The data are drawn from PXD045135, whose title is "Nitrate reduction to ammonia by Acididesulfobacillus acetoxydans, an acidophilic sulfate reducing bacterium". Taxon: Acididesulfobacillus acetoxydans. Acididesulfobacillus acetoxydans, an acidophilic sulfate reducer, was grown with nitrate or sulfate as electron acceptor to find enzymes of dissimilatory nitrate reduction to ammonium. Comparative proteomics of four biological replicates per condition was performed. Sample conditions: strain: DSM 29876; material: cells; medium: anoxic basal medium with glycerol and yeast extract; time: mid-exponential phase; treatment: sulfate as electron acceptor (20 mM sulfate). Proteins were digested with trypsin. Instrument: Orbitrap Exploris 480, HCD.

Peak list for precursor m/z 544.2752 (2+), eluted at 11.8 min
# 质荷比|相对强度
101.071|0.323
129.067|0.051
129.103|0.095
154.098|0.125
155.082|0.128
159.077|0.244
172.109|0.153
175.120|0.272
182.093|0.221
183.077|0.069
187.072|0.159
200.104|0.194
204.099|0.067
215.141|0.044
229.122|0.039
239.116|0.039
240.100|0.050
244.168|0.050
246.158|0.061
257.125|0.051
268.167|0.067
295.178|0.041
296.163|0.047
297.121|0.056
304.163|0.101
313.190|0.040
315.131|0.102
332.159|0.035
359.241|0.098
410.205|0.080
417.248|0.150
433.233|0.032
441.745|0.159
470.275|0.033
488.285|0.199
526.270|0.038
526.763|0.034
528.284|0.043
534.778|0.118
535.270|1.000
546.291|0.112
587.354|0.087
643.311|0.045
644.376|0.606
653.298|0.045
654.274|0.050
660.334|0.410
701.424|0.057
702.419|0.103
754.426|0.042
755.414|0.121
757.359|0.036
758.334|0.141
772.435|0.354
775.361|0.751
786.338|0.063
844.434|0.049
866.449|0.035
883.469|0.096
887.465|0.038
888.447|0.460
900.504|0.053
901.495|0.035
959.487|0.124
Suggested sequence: QAIDNEIER - high, 99%
Formula: C44H74N14O18; Theoretical neutral mass: 1086.5306 Da; Error: +4.9 ppm; Explained intensity: 56%; Backbone bonds with an ion: 8 of 8; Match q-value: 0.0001; Protein: Anti-sigma F factor antagonist (DEACI_2548, A0A8S0WPQ1); Species: Acididesulfobacillus acetoxydans
Annotation: 175.120 (y1) | 304.163 (y2) | 417.248 (y3) | 546.291 (y4) | 660.334 (y5) | 775.361 (y6) | 888.447 (y7) | 959.487 (y8) | 200.104 (b2) | 313.190 (b3) | 528.284 (y4-H2O) | 643.311 (y5-NH3) | 757.359 (y6-H2O) | 758.334 (y6-NH3) | 182.093 (b2-H2O) | 183.077 (b2-NH3) | 295.178 (b3-H2O) | 296.163 (b3-NH3) | 410.205 (b4-H2O) | 653.298 (b6-H2O) | 654.274 (b6-NH3) | 101.071 (a1) | 172.109 (a2) | 535.270 (precursor-H2O^2) | 229.122 (int. ID)